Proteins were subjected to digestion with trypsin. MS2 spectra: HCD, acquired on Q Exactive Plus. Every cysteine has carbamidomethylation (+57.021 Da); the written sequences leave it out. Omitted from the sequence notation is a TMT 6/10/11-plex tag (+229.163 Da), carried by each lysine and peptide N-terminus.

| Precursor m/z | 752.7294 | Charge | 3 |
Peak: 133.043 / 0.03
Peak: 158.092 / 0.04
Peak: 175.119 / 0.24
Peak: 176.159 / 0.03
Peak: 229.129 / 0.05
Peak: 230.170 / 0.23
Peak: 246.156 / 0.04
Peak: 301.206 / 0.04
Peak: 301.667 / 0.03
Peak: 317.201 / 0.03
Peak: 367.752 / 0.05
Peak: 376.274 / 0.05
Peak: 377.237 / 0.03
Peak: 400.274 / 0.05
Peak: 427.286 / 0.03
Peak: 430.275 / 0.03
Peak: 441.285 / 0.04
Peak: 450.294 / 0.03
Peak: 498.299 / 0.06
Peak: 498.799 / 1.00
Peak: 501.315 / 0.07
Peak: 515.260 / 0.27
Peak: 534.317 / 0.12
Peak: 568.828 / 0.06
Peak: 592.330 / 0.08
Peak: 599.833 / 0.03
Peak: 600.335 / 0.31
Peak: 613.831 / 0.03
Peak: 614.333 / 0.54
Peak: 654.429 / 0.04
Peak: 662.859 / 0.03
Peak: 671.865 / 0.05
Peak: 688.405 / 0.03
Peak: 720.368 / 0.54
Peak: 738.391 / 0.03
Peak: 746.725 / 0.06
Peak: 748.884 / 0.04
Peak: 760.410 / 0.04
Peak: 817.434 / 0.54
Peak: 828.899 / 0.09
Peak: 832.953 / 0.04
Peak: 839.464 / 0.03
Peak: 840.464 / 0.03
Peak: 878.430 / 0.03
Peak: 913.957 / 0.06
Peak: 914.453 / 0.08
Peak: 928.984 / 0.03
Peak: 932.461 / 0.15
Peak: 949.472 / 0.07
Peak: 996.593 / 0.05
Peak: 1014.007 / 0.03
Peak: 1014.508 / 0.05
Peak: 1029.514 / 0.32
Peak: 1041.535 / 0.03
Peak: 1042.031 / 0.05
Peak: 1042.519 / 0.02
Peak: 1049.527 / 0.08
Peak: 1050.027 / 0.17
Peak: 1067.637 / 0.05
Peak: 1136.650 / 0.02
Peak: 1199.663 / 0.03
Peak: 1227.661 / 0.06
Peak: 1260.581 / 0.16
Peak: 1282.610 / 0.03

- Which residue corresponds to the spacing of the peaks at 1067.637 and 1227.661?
  It works out to 160.024, which fits cysteine (C) with carbamidomethylation (residue mass 160.031).

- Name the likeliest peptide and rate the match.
  FKFDACPN(+0.98)GCVAAIAR 0.99

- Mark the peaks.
  y1 = 175.119 | y2 = 246.156 | y4 = 430.275 | y5 = 501.315 | y7 = 760.410 | y8 = 817.434 | y9 = 932.461 | y10 = 1029.514 | y10 2+ = 515.260 | y12 = 1260.581 | b1 = 377.237 | b2 2+ = 367.752 | b3 2+ = 441.285 | b4 = 996.593 | b4 2+ = 498.799 | b5 = 1067.637 | b5 2+ = 534.317 | b6 = 1227.661 | b6 2+ = 614.333 | b7 2+ = 662.859 | b8 2+ = 720.368 | b9 2+ = 748.884 | b10 2+ = 828.899 | b11 2+ = 878.430 | b12 2+ = 913.957 | b13 2+ = 949.472 | b15 2+ = 1041.535 | y1-NH3 = 158.092 | y2-NH3 = 229.129 | a6 = 1199.663 | prec-H2O 3+ = 746.725 | C(cam) immonium = 133.043 | tag ion = 230.170 | b12 2+ isotope = 914.453 | b15 2+ isotope = 1042.031

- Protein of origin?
  Dissimilatory-type sulfite reductase subunit alpha (dsrA, A0A6P1ZMT0), residues 216 to 231.